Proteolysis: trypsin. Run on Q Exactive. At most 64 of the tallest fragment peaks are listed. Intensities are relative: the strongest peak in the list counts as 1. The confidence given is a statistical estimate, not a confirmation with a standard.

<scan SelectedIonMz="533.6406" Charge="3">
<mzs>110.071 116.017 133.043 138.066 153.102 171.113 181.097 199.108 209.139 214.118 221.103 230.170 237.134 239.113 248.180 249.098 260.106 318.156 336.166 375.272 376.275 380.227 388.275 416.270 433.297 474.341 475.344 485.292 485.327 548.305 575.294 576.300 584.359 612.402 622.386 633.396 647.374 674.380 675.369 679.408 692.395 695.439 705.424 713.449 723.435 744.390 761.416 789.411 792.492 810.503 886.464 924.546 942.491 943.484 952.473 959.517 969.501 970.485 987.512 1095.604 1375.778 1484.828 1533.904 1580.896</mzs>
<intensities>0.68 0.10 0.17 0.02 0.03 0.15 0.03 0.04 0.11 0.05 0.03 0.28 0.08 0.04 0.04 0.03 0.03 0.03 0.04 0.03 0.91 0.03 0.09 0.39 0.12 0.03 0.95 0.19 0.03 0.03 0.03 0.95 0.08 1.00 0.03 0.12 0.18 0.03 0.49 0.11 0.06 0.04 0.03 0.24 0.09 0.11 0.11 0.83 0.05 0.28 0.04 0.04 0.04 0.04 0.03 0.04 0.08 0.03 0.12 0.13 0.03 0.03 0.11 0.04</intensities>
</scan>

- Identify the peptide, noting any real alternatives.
  [+229.1629]-SVC[+57.0215]VNPTHVK[+229.1629]
Probability correct: 99%

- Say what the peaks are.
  [(376.275, "y1"), (475.344, "y2"), (612.402, "y3"), (713.449, "y4"), (810.503, "y5"), (924.546, "y6"), (416.270, "b2"), (576.300, "b3"), (675.369, "b4"), (789.411, "b5"), (886.464, "b6"), (987.512, "b7"), (695.439, "y4-18"), (792.492, "y5-18"), (969.501, "b7-18"), (970.485, "b7-17"), (388.275, "a2"), (548.305, "a3"), (647.374, "a4"), (761.416, "a5"), (959.517, "a7"), (171.113, "int. PT-28"), (181.097, "int. PT-18"), (199.108, "int. PT"), (209.139, "int. HV-28"), (214.118, "int. VN"), (221.103, "int. TH-18"), (237.134, "int. HV"), (239.113, "int. TH"), (260.106, "int. VC[+57.0215]"), (318.156, "int. PTH-18"), (336.166, "int. PTH"), (110.071, "H immonium"), (133.043, "C(cam) immonium"), (230.170, "cleaved tag")]

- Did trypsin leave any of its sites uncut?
  Zero.

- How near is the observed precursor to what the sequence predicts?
  Against the calculated m/z of 533.6411, the error is -1.0 ppm.

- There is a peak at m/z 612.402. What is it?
  The signal at m/z 612.402 corresponds to y3, namely the last 3 residues (HVK), charge 1+.

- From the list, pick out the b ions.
  b2, b3, b4, b5, b6 and b7.